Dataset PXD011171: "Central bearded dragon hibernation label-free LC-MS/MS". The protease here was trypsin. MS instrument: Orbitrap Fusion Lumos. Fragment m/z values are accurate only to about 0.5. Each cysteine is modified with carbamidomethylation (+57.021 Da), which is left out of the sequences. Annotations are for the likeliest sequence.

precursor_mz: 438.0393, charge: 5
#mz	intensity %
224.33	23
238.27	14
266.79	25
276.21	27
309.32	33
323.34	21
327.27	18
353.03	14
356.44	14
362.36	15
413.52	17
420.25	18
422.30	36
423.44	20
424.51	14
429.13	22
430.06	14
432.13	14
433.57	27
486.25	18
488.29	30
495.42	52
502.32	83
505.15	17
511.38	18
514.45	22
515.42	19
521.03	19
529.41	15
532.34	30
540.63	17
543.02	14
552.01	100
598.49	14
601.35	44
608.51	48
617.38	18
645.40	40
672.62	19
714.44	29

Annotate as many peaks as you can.
276.21 y2+, 502.32 y4+, 309.32 y5++, 495.42 y8++, 552.01 y9++, 608.51 y10++, 672.62 y11++, 238.27 b4++, 532.34 b5+, 266.79 b5++, 645.40 b6+, 323.34 b6++, 422.30 b8++, 486.25 b9++, 543.02 b10++ or y9-H2O++

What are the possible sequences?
{"HISHGIPTKIISREDPETR": "very strong"}